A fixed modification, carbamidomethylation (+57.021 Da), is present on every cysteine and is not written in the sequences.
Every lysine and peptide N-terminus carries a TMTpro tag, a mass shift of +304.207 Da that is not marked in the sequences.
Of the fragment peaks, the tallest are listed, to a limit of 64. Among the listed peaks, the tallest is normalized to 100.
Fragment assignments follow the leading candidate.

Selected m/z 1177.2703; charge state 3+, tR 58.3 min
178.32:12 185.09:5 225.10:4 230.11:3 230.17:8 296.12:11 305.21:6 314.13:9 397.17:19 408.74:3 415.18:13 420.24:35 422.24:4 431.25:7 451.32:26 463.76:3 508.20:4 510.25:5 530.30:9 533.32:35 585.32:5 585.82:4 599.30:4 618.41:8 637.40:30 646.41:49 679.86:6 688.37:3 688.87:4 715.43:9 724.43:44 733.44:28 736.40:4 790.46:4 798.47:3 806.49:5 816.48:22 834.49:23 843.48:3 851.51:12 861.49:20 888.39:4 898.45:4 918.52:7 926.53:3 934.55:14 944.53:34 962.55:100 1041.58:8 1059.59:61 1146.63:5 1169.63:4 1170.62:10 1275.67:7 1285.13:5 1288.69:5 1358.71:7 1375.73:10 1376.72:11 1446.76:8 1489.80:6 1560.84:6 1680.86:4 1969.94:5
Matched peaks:
451.32	y1
637.40	y2
724.43	y3
861.49	y4
431.25	y4^2
530.30	y6^2
1288.69	y8
1375.73	y9
688.37	y9^2
1446.76	y10
1680.86	y12
898.45	y13^2
1969.94	y15
420.24	b1
533.32	b2
646.41	b3
733.44	b4
834.49	b5
962.55	b6
1146.63	b8
1275.67	b9
1376.72	b10
1489.80	b11
1560.84	b12
843.48	y4-H2O
422.24	y4-H2O^2
1169.63	y7-H2O
1170.62	y7-NH3
585.32	y7-H2O^2
585.82	y7-NH3^2
679.86	y9-NH3^2
715.43	b4-H2O
816.48	b5-H2O
944.53	b6-H2O
1358.71	b10-H2O
618.41	a3
806.49	a5
934.55	a6
185.09	internal-PS
225.10	internal-HS
230.11	internal-TQ
296.12	internal-PSE-H2O
314.13	internal-PSE
415.18	internal-PSET
599.30	internal-PSETLA
305.21	cleaved tag
688.87	y9^2+i
Rank 1: DLLSTQPSETLASSDSFASTQPTHSWK
Estimated confidence: 98%
Modifications: only the fixed ones | Molecular formula: C142[13C]14H243N35[15N]4O53 | Monoisotopic mass: 3528.7870 Da | Explained intensity: 80% | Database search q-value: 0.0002 | Protein's organism: Homo sapiens | Neutral mass: 3528.789 Da

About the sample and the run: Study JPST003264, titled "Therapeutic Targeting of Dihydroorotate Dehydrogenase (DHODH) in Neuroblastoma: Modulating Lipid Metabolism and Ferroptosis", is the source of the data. Derived from Homo sapiens. Sample details: strain: SK-N-BE(2)C; material: cells; medium: DMEM with 10% fetal bovine serum; mixed conditions: Regorafenib vs DMSO vehicle, DHODH shRNA knockdown vs LacZ control; fraction: fraction 7. The peptides come from proteins digested with trypsin. Instrument = Orbitrap Fusion Lumos; fragmentation = HCD.